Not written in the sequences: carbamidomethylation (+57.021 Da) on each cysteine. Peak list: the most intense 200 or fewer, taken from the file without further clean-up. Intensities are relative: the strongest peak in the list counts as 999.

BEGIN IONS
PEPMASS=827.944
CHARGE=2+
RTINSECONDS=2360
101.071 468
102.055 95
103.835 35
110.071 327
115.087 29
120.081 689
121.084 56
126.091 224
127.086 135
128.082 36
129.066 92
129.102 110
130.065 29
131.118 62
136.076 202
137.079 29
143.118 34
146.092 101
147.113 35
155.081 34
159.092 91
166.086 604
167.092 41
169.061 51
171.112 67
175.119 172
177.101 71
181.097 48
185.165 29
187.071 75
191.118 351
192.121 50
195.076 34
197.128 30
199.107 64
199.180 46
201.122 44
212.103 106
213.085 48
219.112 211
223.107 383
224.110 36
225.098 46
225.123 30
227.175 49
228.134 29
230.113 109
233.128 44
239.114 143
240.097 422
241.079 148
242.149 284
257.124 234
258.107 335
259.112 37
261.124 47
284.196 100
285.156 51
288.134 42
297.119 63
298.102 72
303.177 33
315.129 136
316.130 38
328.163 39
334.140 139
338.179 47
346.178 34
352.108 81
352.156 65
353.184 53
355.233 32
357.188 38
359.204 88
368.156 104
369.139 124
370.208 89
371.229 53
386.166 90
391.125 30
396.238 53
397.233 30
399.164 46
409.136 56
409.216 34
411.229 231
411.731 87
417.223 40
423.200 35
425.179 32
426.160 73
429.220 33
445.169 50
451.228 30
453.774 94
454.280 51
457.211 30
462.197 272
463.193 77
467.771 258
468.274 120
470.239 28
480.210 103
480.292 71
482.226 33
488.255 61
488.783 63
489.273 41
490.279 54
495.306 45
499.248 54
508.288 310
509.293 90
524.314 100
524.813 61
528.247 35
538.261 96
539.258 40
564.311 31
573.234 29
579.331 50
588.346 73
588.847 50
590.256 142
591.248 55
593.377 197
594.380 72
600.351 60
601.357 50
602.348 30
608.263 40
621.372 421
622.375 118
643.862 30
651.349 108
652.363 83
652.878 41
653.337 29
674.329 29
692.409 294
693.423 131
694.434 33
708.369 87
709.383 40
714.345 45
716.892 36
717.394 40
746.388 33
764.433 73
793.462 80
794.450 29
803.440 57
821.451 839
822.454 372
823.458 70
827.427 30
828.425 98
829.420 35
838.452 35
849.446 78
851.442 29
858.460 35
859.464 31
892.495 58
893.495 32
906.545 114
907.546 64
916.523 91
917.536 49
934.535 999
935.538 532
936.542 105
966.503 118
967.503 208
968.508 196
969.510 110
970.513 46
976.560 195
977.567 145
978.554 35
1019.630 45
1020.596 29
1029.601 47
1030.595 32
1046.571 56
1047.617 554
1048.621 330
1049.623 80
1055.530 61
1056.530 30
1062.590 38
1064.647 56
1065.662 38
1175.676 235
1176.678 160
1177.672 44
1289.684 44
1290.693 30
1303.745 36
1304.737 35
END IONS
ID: IK(+42.01)SHIAEILQQEGF [0.99]
Modifications: acetylation on K2
Calculated monoisotopic mass: 1653.8726 Da
Bond coverage: 12 of 13
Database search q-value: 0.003
From protein: Small ribosomal subunit protein uS8 (rpsH, P49399)
Residues: 32-45
Taxon: Streptomyces coelicolor
Neutral mass: 1653.873 Da
Cleavage: one end was not made by the enzyme
Order not shown by the fragments: I1-K2
Assignments: 934.535 -> b8 | 821.451 -> b7 | 120.081 -> imm. F | 166.086 -> y1 | 1047.617 -> b9 | 935.538 -> b8 M+1 | 101.071 -> imm. Q | 240.097 -> int QE-H2O | 621.372 -> b5 | 223.107 -> y2 | 822.454 -> b7 M+1 | 258.107 -> int QE | 1048.621 -> b9 M+1 | 110.071 -> imm. H | 508.288 -> b4 | 692.409 -> b6 | 242.149 -> int LQ | 462.197 -> y4-H2O | 467.771 -> b8++ | 1175.676 -> b10 | 257.124 -> int QQ | 411.229 -> b7++ | 126.091 -> imm. K(ac)-NH3 | 593.377 -> a5 | 1176.678 -> b10 M+1 | 590.256 -> y5-H2O | 334.140 -> y3-H2O | 315.129 -> int QEG | 468.274 -> b8++ M+1 | 622.375 -> b5 M+1 | 906.545 -> a8 | 230.113 -> int QE-CO | 936.542 -> b8 M+2 | 368.156 -> int QQE-H2O | 480.210 -> y4 | 284.196 -> b2 | 524.314 -> b9++ | 102.055 -> imm. E | 916.523 -> b8-H2O | 386.166 -> int QQE | 509.293 -> b4 M+1 | 370.208 -> int LQQ | 411.731 -> b7++ M+1 | 793.462 -> a7 | 1049.623 -> b9 M+2 | 187.071 -> int EG | 588.346 -> b10++ | 594.380 -> a5 M+1 | 480.292 -> a4 | 823.458 -> b7 M+2 | 907.546 -> a8 M+1 | 297.119 -> int QEG-H2O | 524.813 -> b9++ M+1 | 803.440 -> b7-H2O | 121.084 -> imm. F M+1 | 499.248 -> int LQQE | 490.279 -> b4-H2O | 371.229 -> b3 | 169.061 -> int EG-H2O | 588.847 -> b10++ M+1 | 579.331 -> b10-H2O++ | 227.175 -> int IL | 1029.601 -> b9-H2O | 199.180 -> int IL-CO | 225.098 -> int SH | 1019.630 -> a9 | 1177.672 -> b10 M+2 | 167.092 -> y1 M+1 | 608.263 -> y5 | 717.394 -> b12++ M+1 | 316.130 -> int QEG M+1 | 259.112 -> int QE M+1 | 1303.745 -> b11 | 716.892 -> b12++ | 224.110 -> y2 M+1 | 1304.737 -> b11 M+1 | 143.118 -> imm. K(ac) | 409.216 -> int SHIA | 355.233 -> int ILQ | 451.228 -> int HIAE | 643.862 -> b11-NH3++

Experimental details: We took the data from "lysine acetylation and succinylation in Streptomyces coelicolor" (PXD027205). The sample originates from Streptomyces coelicolor. Proteolysis: trypsin. Spectra were acquired by HCD fragmentation; the instrument was Q Exactive HF-X.